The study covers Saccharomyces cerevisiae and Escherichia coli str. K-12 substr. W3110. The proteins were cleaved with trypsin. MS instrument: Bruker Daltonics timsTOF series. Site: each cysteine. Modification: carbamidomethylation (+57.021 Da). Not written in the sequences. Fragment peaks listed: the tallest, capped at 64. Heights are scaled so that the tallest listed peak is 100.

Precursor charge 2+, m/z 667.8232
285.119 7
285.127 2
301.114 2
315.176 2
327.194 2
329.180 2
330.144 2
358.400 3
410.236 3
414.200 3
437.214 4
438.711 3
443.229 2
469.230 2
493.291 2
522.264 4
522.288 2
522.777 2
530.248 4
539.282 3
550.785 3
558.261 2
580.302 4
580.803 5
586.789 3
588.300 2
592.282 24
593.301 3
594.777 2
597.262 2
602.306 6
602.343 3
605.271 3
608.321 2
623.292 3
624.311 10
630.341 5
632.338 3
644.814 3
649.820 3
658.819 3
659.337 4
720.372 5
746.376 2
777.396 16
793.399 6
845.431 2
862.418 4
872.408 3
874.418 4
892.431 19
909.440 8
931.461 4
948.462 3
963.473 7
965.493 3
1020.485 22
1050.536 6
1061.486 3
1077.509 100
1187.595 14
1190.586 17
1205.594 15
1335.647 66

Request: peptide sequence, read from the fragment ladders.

Since the precursor at m/z 667.8232 has charge 2+, its neutral mass is 1333.632 Da.

The y series goes from the C-terminus, and its starting value is water plus a proton (19.018):
y2 285.119: +266.101 = possibly E + H
y? 592.282: +307.163 = residues not identified by this step
y? 720.372: +128.090 = K
y? 777.396: +57.024 = G
y? 892.431: +115.035 = D
y? 963.473: +71.042 = A
y? 1020.485: +57.012 = G
y? 1077.509: +57.024 = G
y? 1190.586: +113.077 = L/I
From the last y ion up to MH+: 144.05 = possibly G + S

With a proton (1.007) as the starting point, the b ladder from the N-terminus reads:
b? 443.229: +442.222 = residues not identified by this step
b? 558.261: +115.032 = D
b? 1050.536: +492.275 = residues not identified by this step
b? 1187.595: +137.059 = H
Remaining mass between the last b ion and MH+ - H2O: 129.03 = E

These steps get as far as (144.05 Da)LGGADGK(307.163 Da)HE, leaving the gaps open. Mass does not tell L from I, so L stands for either.

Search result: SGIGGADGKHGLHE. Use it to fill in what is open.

SG accounts for the 144.05 gap (calc. 144.053).
HGL accounts for the 307.163 gap (calc. 307.164).
Whole peptide: calculated 1333.637 Da, measured 1333.632.

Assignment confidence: 99%
Peaks accounted for: 285.119: y2 | 301.114: int(GGAD) | 437.214: y4-H2O | 443.229: b6 | 469.230: b11²⁺ | 530.248: y11-H2O²⁺ | 558.261: b7 | 586.789: y12-H2O²⁺ | 592.282: y5 | 597.262: b8-H2O | 624.311: y13²⁺ | 658.819: prec-H2O²⁺ | 720.372: y6 | 777.396: y7 | 862.418: b10-H2O | 874.418: y8-H2O | 892.431: y8 | 963.473: y9 | 1020.485: y10 | 1050.536: b12 | 1077.509: y11 | 1187.595: b13 | 1190.586: y12